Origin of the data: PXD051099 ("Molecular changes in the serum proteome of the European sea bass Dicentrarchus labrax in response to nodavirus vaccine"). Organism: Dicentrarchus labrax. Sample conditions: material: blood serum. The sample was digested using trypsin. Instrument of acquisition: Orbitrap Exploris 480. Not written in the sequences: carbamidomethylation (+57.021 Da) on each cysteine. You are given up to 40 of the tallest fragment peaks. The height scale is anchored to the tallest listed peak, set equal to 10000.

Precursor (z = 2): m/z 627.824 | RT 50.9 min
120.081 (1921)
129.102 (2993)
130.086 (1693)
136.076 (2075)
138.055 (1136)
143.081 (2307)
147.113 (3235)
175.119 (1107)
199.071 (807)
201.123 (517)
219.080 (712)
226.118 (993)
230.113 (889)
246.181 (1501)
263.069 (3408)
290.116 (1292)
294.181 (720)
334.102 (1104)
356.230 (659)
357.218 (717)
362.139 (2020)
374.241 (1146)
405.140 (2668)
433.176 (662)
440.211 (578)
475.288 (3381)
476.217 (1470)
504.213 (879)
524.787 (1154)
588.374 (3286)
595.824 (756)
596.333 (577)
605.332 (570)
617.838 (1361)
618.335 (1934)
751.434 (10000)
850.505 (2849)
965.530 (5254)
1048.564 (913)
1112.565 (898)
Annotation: {"y1 +K": 147.113, "y2 +V": 246.181, "y3 +Q": 374.241, "y4 +T": 475.288, "y5 +L": 588.374, "y6 +Y": 751.434, "y7 +V": 850.505, "y8 +D": 965.530, "y9 +M(ox)": 1112.565, "b2 +AA": 143.081, "b3 +M(ox)": 290.116, "b4 +D": 405.140, "b5 +V": 504.213, "y1-H2O": 129.102, "y1-NH3": 130.086, "y3-H2O": 356.230, "y9-CH4SO": 1048.564, "b3-CH4SO": 226.118, "b5-CH4SO": 440.211, "a5": 476.217, "p-CH4SO++": 595.824, "int AM(ox)": 219.080, "int TQ": 230.113, "int M(ox)D": 263.069, "int M(ox)DV": 362.139, "int AM(ox)DV": 433.176, "Imm-Y": 136.076}
Best hit: AAM(ox)DVYLTQVK
Reliability: secure
Not ruled out: none
Modified residues: oxidation on M3; Elemental formula: C55H91N13O18S; Calculated mass: 1253.6326 Da; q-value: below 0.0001; From protein: Apolipoprotein A-I (LOC127362115, A0A8P4GDQ8); Residues: 34-44; Order not fixed by the main ion series: none